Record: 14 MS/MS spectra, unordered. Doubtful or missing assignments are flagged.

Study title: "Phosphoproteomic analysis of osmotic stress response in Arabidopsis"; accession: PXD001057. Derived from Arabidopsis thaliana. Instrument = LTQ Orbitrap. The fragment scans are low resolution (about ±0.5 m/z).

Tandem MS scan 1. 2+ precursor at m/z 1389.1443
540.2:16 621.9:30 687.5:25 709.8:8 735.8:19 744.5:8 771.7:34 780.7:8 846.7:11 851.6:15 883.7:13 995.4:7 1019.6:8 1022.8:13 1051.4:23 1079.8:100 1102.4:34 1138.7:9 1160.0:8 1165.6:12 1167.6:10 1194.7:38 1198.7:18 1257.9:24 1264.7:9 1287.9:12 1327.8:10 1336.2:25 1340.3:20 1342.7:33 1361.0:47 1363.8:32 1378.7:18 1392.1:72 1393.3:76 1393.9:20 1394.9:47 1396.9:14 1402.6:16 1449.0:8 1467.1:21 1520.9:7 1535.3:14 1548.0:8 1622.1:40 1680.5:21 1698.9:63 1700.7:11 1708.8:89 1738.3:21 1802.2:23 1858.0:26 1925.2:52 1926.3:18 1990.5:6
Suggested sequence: no confident match
Precursor neutral mass: 2776.274 Da

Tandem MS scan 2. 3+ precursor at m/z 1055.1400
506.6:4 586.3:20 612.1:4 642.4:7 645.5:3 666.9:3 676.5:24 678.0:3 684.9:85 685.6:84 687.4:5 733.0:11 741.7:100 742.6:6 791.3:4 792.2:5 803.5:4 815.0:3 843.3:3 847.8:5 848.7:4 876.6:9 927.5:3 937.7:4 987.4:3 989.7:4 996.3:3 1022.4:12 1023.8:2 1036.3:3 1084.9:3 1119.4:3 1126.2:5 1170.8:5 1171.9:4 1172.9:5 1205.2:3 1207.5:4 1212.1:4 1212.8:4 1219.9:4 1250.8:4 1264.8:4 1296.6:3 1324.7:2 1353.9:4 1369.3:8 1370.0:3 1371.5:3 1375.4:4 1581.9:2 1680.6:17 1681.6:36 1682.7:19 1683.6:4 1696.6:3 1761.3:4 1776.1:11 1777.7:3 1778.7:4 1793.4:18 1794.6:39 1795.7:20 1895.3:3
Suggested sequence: no confident match
Precursor neutral mass: 3162.398 Da

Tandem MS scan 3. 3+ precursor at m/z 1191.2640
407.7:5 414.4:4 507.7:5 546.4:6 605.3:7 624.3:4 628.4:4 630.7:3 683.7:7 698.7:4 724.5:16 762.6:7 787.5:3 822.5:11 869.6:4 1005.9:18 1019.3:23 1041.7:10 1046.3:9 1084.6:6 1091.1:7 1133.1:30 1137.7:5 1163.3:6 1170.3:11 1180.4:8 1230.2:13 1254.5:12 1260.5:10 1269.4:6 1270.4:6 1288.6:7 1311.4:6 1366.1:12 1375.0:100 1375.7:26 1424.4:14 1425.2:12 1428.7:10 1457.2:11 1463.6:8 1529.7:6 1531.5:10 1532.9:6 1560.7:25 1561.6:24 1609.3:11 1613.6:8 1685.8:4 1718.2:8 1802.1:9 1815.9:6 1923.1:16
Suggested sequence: no reliable match
Precursor neutral mass: 3570.770 Da

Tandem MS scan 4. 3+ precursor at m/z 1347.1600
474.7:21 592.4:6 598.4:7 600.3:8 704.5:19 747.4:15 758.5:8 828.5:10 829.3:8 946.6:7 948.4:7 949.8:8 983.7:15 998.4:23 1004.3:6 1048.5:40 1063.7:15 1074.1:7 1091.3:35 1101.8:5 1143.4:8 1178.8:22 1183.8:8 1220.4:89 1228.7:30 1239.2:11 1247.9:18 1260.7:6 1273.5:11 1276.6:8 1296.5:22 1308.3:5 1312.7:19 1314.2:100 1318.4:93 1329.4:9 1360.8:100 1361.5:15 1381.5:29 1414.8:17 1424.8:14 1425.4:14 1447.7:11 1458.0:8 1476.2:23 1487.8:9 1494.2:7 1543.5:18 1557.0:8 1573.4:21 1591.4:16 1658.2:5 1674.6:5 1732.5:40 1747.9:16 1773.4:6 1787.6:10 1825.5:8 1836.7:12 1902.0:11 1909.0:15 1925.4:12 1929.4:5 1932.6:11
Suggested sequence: not identified
Precursor neutral mass: 4038.458 Da

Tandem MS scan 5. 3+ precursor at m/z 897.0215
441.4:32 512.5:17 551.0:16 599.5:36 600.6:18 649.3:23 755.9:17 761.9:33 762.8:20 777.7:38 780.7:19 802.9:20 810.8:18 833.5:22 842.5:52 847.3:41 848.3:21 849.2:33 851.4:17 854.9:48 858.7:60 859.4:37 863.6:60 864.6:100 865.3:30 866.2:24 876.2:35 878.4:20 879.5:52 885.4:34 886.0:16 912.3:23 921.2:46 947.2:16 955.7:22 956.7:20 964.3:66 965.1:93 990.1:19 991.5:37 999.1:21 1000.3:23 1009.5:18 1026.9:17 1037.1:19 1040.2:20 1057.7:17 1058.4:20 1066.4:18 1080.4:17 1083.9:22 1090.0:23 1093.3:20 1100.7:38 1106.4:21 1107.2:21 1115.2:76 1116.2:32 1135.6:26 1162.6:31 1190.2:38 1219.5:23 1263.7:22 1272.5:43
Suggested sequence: SFLLDDASDGNES[Phospho]GTEEDQSAFM[Oxidation]K (0.90); SFLLDDASDGNESGT[Phospho]EEDQSAFM[Oxidation]K (0.05)
Mods: phosphorylation on S13 and oxidation on M23
Precursor mass error: +0.2 ppm
Source protein: AT-rich interactive domain-containing protein 3 (ARID3, Q940Y3)
Species: Arabidopsis thaliana
Precursor neutral mass: 2688.043 Da
Order taken from the database: S1-L4, A7-S8, G10-N11, E12-T15, D18-Q19, F22-K24
Labelled peaks, assuming the first:
441.4 32 y3
512.5 17 y4
551.0 16 y9²⁺
599.5 36 y5
600.6 18 y5 13C
649.3 23 unassigned
755.9 17 unassigned
761.9 33 unassigned
762.8 20 unassigned
777.7 38 y13²⁺
780.7 19 unassigned
802.9 20 unassigned
810.8 18 unassigned
833.5 22 unassigned
842.5 52 y7
847.3 41 unassigned
848.3 21 unassigned
849.2 33 unassigned
851.4 17 unassigned
854.9 48 unassigned
858.7 60 unassigned
859.4 37 unassigned
863.6 60 y15²⁺
864.6 100 parent-H3PO4³⁺
865.3 30 unassigned
866.2 24 unassigned
876.2 35 unassigned
878.4 20 unassigned
879.5 52 unassigned
885.4 34 unassigned
886.0 16 unassigned
912.3 23 unassigned
921.2 46 y16²⁺
947.2 16 unassigned
955.7 22 unassigned
956.7 20 unassigned
964.3 66 unassigned
965.1 93 unassigned
990.1 19 unassigned
991.5 37 unassigned
999.1 21 unassigned
1000.3 23 y18²⁺
1009.5 18 unassigned
1026.9 17 unassigned
1037.1 19 b19-H2O²⁺
1040.2 20 unassigned
1057.7 17 y19²⁺
1058.4 20 unassigned
1066.4 18 unassigned
1080.4 17 unassigned
1083.9 22 unassigned
1090.0 23 unassigned
1093.3 20 unassigned
1100.7 38 y9
1106.4 21 unassigned
1107.2 21 unassigned
1115.2 76 y20²⁺
1116.2 32 unassigned
1135.6 26 b11
1162.6 31 unassigned
1190.2 38 unassigned
1219.5 23 unassigned
1263.7 22 unassigned
1272.5 43 unassigned

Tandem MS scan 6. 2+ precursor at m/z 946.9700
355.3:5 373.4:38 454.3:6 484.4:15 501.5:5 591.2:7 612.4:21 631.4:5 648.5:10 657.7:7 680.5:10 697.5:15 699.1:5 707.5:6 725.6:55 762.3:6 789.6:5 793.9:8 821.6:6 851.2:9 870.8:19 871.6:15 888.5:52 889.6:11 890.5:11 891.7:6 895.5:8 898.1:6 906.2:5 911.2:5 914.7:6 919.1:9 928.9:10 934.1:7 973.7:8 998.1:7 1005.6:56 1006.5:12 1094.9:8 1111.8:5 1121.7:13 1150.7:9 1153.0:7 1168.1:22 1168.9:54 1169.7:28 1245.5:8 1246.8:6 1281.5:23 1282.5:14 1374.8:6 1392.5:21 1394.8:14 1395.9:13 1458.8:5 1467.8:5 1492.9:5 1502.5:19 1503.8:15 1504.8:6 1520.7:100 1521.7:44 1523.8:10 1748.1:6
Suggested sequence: N[Deamidated]GVVQLIYN[Deamidated]NQFQPEK (0.50); N[Deamidated]GVVQLIYNN[Deamidated]QFQPEK (0.25); N[Deamidated]GVVQLIYNNQ[Deamidated]FQPEK (0.15); NGVVQ[Deamidated]LIYN[Deamidated]NQFQPEK (0.05)
Source protein: Peroxiredoxin Q, chloroplastic (PRXQ, Q9LU86)
Species: Arabidopsis thaliana
Precursor neutral mass: 1891.925 Da
Labelled peaks, assuming the first:
355.3 5 y3-H2O
373.4 38 y3
454.3 6 unassigned
484.4 15 y4-NH3
501.5 5 y4
591.2 7 unassigned
612.4 21 b6
631.4 5 y5-NH3
648.5 10 y5
657.7 7 unassigned
680.5 10 unassigned
697.5 15 a7
699.1 5 unassigned
707.5 6 b7-H2O
725.6 55 b7
762.3 6 unassigned
789.6 5 unassigned
793.9 8 unassigned
821.6 6 unassigned
851.2 9 unassigned
870.8 19 unassigned
871.6 15 unassigned
888.5 52 b8
889.6 11 b8 13C
890.5 11 unassigned
891.7 6 unassigned
895.5 8 unassigned
898.1 6 unassigned
906.2 5 unassigned
911.2 5 unassigned
914.7 6 unassigned
919.1 9 unassigned
928.9 10 unassigned
934.1 7 unassigned
973.7 8 unassigned
998.1 7 unassigned
1005.6 56 y8
1006.5 12 y8 13C
1094.9 8 unassigned
1111.8 5 unassigned
1121.7 13 unassigned
1150.7 9 y9-H2O
1153.0 7 unassigned
1168.1 22 unassigned
1168.9 54 y9
1169.7 28 y9 13C
1245.5 8 b11
1246.8 6 unassigned
1281.5 23 y10
1282.5 14 y10 13C
1374.8 6 b12-H2O
1392.5 21 b12
1394.8 14 y11
1395.9 13 y11 13C
1458.8 5 unassigned
1467.8 5 unassigned
1492.9 5 a13
1502.5 19 unassigned
1503.8 15 b13-NH3
1504.8 6 unassigned
1520.7 100 b13
1521.7 44 b13 13C
1523.8 10 unassigned
1748.1 6 unassigned

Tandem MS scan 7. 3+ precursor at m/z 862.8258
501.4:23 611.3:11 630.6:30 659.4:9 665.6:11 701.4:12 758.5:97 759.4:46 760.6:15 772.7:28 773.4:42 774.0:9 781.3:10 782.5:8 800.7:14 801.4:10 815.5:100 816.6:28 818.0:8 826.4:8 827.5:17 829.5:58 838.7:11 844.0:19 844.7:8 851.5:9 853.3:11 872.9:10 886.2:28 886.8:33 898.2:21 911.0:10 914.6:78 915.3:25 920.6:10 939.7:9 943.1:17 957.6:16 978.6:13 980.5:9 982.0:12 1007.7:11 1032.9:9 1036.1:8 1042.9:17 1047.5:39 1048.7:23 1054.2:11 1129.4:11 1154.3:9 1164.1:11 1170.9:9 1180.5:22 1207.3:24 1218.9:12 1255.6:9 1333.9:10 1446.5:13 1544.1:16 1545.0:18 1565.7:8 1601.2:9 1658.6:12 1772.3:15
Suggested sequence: not identified
Precursor neutral mass: 2585.456 Da

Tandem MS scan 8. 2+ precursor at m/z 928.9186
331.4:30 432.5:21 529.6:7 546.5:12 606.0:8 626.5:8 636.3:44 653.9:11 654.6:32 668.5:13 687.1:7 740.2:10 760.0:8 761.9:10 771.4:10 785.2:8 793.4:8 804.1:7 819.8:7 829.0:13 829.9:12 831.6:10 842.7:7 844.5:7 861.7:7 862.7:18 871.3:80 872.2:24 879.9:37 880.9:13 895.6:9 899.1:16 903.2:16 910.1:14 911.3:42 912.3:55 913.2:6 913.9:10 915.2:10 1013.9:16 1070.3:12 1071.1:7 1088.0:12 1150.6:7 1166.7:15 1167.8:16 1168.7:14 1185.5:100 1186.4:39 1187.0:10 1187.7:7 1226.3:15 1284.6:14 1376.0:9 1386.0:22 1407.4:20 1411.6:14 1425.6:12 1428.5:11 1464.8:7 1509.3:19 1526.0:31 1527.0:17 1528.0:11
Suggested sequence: TVAAETVN[Deamidated]GSS[Phospho]NVNTPSK (0.65); TVAAETVN[Deamidated]GS[Phospho]SNVNTPSK (0.30)
Precursor neutral mass: 1855.823 Da
Labelled peaks, assuming the first:
331.4 30 y3
432.5 21 y4
529.6 7 y5-NH3
546.5 12 y5
606.0 8 unassigned
626.5 8 unassigned
636.3 44 unassigned
653.9 11 unassigned
654.6 32 b7-H2O
668.5 13 unassigned
687.1 7 unassigned
740.2 10 unassigned
760.0 8 unassigned
761.9 10 unassigned
771.4 10 unassigned
785.2 8 unassigned
793.4 8 unassigned
804.1 7 unassigned
819.8 7 unassigned
829.0 13 unassigned
829.9 12 unassigned
831.6 10 unassigned
842.7 7 unassigned
844.5 7 b9
861.7 7 unassigned
862.7 18 unassigned
871.3 80 unassigned
872.2 24 unassigned
879.9 37 parent-H3PO4²⁺
880.9 13 unassigned
895.6 9 unassigned
899.1 16 unassigned
903.2 16 unassigned
910.1 14 unassigned
911.3 42 unassigned
912.3 55 unassigned
913.2 6 unassigned
913.9 10 unassigned
915.2 10 unassigned
1013.9 16 y9
1070.3 12 unassigned
1071.1 7 unassigned
1088.0 12 unassigned
1150.6 7 unassigned
1166.7 15 unassigned
1167.8 16 y11-H2O
1168.7 14 y11-H2O 13C
1185.5 100 y11
1186.4 39 y11 13C
1187.0 10 y12-H3PO4
1187.7 7 unassigned
1226.3 15 unassigned
1284.6 14 y12
1376.0 9 unassigned
1386.0 22 y13
1407.4 20 unassigned
1411.6 14 unassigned
1425.6 12 unassigned
1428.5 11 unassigned
1464.8 7 unassigned
1509.3 19 unassigned
1526.0 31 b16-H3PO4
1527.0 17 unassigned
1528.0 11 unassigned

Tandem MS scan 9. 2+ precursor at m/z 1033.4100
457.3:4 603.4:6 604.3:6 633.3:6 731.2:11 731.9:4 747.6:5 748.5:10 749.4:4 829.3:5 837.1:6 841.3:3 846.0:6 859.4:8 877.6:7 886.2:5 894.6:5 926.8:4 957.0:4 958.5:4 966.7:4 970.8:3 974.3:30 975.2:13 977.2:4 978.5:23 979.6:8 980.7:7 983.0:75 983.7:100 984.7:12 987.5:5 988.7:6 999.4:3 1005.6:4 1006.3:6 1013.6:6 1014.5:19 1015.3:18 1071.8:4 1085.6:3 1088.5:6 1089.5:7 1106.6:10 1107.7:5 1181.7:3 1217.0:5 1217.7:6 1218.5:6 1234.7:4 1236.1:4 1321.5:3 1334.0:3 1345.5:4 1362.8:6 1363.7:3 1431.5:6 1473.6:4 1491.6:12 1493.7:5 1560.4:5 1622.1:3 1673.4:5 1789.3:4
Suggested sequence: unknown
Precursor neutral mass: 2064.805 Da

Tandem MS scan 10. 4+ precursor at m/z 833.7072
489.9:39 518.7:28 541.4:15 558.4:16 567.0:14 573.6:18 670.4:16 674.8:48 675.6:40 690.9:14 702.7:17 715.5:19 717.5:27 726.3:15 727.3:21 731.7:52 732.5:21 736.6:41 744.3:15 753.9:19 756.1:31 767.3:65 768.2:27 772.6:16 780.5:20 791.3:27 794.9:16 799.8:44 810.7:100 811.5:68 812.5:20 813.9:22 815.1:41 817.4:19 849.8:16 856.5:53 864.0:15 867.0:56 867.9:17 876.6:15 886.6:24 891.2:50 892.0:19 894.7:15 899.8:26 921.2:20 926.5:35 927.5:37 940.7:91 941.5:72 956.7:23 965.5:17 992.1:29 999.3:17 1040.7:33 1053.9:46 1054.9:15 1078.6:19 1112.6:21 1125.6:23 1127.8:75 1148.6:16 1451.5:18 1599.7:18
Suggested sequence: not identified
Precursor neutral mass: 3330.800 Da

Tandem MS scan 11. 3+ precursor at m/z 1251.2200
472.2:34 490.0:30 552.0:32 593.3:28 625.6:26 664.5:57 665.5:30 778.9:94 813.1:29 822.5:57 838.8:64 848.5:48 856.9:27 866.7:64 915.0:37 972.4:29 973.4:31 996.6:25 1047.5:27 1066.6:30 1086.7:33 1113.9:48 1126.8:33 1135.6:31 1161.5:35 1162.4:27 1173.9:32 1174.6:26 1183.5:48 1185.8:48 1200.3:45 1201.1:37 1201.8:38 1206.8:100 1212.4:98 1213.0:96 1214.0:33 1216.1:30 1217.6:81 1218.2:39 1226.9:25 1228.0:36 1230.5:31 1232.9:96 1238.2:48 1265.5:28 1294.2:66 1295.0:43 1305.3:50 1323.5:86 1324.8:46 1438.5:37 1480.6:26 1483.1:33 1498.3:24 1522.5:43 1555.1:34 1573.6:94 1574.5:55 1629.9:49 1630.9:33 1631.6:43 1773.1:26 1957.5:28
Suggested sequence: no confident match
Precursor neutral mass: 3750.638 Da

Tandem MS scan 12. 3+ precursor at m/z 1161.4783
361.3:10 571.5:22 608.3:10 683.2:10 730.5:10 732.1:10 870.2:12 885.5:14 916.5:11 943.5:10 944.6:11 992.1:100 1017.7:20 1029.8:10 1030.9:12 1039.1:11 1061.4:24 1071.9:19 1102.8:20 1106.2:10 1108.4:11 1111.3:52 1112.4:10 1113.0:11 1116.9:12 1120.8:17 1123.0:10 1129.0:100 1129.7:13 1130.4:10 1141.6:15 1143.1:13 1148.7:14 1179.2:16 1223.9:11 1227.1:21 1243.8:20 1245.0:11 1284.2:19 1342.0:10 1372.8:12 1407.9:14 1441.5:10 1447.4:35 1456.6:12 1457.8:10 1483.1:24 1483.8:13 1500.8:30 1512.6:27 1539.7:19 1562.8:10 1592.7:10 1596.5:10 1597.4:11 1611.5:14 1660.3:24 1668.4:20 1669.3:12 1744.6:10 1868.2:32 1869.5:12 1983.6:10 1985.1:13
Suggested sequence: ESQEQQAN[Deamidated]NNADAVDEAAGS[Phospho]EPTEEESPIDVK (0.35); ESQEQQANN[Deamidated]NADAVDEAAGS[Phospho]EPTEEESPIDVK (0.25); ESQEQQANNN[Deamidated]ADAVDEAAGS[Phospho]EPTEEESPIDVK (0.15); ESQ[Deamidated]EQQANNNADAVDEAAGS[Phospho]EPTEEESPIDVK (0.05); another sequence or form (0.20)
Precursor neutral mass: 3481.413 Da
Labelled peaks, assuming the first:
361.3 10 y3
571.5 22 y5
608.3 10 unassigned
683.2 10 unassigned
730.5 10 b6
732.1 10 unassigned
870.2 12 y16²⁺
885.5 14 y17-H3PO4²⁺
916.5 11 y8 or b8
943.5 10 unassigned
944.6 11 unassigned
992.1 100 y18²⁺
1017.7 20 unassigned
1029.8 10 unassigned
1030.9 12 unassigned
1039.1 11 unassigned
1061.4 24 unassigned
1071.9 19 b21-H3PO4²⁺
1102.8 20 unassigned
1106.2 10 unassigned
1108.4 11 unassigned
1111.3 52 b21-H2O²⁺
1112.4 10 unassigned
1113.0 11 unassigned
1116.9 12 unassigned
1120.8 17 unassigned
1123.0 10 unassigned
1129.0 100 parent-H3PO4³⁺
1129.7 13 unassigned
1130.4 10 unassigned
1141.6 15 unassigned
1143.1 13 unassigned
1148.7 14 unassigned
1179.2 16 unassigned
1223.9 11 unassigned
1227.1 21 y23²⁺
1243.8 20 y11
1245.0 11 y11 13C
1284.2 19 y24²⁺ or b24²⁺
1342.0 10 y25²⁺
1372.8 12 y12
1407.9 14 b27-H3PO4²⁺
1441.5 10 y27²⁺
1447.4 35 b27-H2O²⁺
1456.6 12 unassigned
1457.8 10 unassigned
1483.1 24 unassigned
1483.8 13 unassigned
1500.8 30 b14
1512.6 27 b29-H3PO4²⁺
1539.7 19 y13
1562.8 10 unassigned
1592.7 10 unassigned
1596.5 10 unassigned
1597.4 11 unassigned
1611.5 14 unassigned
1660.3 24 unassigned
1668.4 20 unassigned
1669.3 12 unassigned
1744.6 10 b16
1868.2 32 y17
1869.5 12 unassigned
1983.6 10 unassigned
1985.1 13 unassigned

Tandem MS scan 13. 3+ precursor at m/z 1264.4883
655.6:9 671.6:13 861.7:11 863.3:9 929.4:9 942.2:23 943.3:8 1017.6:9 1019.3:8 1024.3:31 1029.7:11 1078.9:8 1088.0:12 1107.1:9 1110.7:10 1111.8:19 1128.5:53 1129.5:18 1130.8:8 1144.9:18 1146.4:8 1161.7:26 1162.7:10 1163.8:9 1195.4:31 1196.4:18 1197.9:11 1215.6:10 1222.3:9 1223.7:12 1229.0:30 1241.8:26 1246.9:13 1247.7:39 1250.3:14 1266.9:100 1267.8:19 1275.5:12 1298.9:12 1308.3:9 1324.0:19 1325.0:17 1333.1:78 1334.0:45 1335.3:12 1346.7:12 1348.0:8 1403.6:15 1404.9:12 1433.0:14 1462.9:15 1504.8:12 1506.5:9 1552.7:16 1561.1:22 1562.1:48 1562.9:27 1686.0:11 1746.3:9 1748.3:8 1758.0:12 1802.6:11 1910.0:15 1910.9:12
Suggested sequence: unassigned
Precursor neutral mass: 3790.443 Da

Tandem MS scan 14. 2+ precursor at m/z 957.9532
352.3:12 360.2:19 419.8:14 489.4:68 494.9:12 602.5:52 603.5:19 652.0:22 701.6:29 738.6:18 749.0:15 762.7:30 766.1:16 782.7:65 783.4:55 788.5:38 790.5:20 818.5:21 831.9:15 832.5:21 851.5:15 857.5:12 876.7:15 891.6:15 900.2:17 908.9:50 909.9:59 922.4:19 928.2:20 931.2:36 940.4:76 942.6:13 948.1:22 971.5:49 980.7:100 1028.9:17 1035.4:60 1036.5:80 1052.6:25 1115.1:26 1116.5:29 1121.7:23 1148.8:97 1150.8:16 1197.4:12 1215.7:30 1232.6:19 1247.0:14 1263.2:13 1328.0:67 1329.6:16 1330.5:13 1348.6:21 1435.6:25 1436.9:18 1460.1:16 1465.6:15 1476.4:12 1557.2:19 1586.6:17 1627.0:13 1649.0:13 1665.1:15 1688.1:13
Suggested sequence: S[Phospho]LAQSSLLSC[Carbamidomethyl]SVLEGAGR (0.85); SLAQS[Phospho]SLLSC[Carbamidomethyl]SVLEGAGR (0.10)
Mods: phosphorylation on S1 and carbamidomethylation on C10
Precursor mass error: +0.0 ppm
Source protein: Protein S40-7 (S40-7, Q9LKA1)
Species: Arabidopsis thaliana
Precursor neutral mass: 1913.892 Da
Order taken from the database: S1-A3, S6-L7, S9-C10, G15-R18
Labelled peaks, assuming the first:
352.3 12 b3
360.2 19 y4
419.8 14 unassigned
489.4 68 y5
494.9 12 unassigned
602.5 52 y6
603.5 19 y6 13C
652.0 22 unassigned
701.6 29 y7
738.6 18 unassigned
749.0 15 unassigned
762.7 30 unassigned
766.1 16 unassigned
782.7 65 b8-H3PO4 or y15²⁺
783.4 55 unassigned
788.5 38 y8
790.5 20 unassigned
818.5 21 unassigned
831.9 15 unassigned
832.5 21 unassigned
851.5 15 unassigned
857.5 12 unassigned
876.7 15 unassigned
891.6 15 unassigned
900.2 17 unassigned
908.9 50 parent-H3PO4²⁺
909.9 59 unassigned
922.4 19 unassigned
928.2 20 unassigned
931.2 36 unassigned
940.4 76 unassigned
942.6 13 unassigned
948.1 22 unassigned
971.5 49 unassigned
980.7 100 unassigned
1028.9 17 unassigned
1035.4 60 y10
1036.5 80 unassigned
1052.6 25 unassigned
1115.1 26 unassigned
1116.5 29 b11-H3PO4
1121.7 23 unassigned
1148.8 97 y11
1150.8 16 unassigned
1197.4 12 unassigned
1215.7 30 b12-H3PO4
1232.6 19 unassigned
1247.0 14 unassigned
1263.2 13 unassigned
1328.0 67 unassigned
1329.6 16 unassigned
1330.5 13 unassigned
1348.6 21 y13
1435.6 25 y14
1436.9 18 unassigned
1460.1 16 unassigned
1465.6 15 unassigned
1476.4 12 unassigned
1557.2 19 unassigned
1586.6 17 unassigned
1627.0 13 unassigned
1649.0 13 unassigned
1665.1 15 unassigned
1688.1 13 unassigned